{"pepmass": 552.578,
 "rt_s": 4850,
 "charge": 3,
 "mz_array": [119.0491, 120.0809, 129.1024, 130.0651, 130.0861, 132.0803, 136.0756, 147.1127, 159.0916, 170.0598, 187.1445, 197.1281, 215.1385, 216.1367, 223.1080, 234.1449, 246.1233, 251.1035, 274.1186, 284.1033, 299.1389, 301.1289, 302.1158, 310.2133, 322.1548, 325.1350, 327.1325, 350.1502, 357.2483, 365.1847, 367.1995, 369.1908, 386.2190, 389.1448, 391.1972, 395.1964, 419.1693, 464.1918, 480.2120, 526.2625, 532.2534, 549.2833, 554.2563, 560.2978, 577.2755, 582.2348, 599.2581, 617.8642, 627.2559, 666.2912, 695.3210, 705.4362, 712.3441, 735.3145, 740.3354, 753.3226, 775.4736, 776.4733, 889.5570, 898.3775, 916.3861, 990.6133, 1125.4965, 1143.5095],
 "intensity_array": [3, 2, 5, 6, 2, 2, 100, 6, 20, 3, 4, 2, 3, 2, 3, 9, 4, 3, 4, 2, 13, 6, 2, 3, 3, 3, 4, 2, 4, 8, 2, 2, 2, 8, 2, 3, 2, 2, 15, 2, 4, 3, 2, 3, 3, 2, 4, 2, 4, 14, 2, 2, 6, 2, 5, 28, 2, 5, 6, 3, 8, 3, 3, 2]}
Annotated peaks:
- 129.1024: y1-H2O
- 130.0861: y1-NH3
- 136.0756: imm Y
- 147.1127: y1
- 159.0916: imm W
- 216.1367: y2-H2O
- 223.1080: internal-YS-CO
- 234.1449: y2
- 246.1233: internal-SW-CO
- 251.1035: internal-YS
- 274.1186: internal-SW
- 299.1389: a2
- 301.1289: internal-WGG
- 302.1158: internal-WD
- 322.1548: internal-YW-CO
- 325.1350: y5-NH3++
- 327.1325: b2
- 350.1502: internal-YW
- 365.1847: y3
- 389.1448: internal-SWD
- 391.1972: internal-GGLY
- 464.1918: internal-YWGG
- 480.2120: y4
- 599.2581: a5
- 627.2559: b5
- 666.2912: y5
- 712.3441: a6
- 735.3145: y6-H2O
- 740.3354: b6
- 753.3226: y6
- 898.3775: y7-H2O
- 916.3861: y7
- 1125.4965: y10-H2O
- 1143.5095: y10
Hits:
#1 YYWGGLYSWDMSK	99%
Modifications: none
Share of listed intensity explained: 78%
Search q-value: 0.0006
Protein match: Fibrinogen beta chain (Fgb, P14480)
Organism: Rattus norvegicus
Observed mass: 1654.712 Da
Order taken from the database: none

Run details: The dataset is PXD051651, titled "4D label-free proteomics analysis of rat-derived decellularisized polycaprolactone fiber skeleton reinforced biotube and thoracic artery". The biological source of the sample is Rattus norvegicus. Conditions of this sample: material: decellularized polycaprolactone fiber reinforced biotube. The enzyme used for digestion was trypsin. Mass spectrometer Orbitrap Fusion, fragmentation HCD.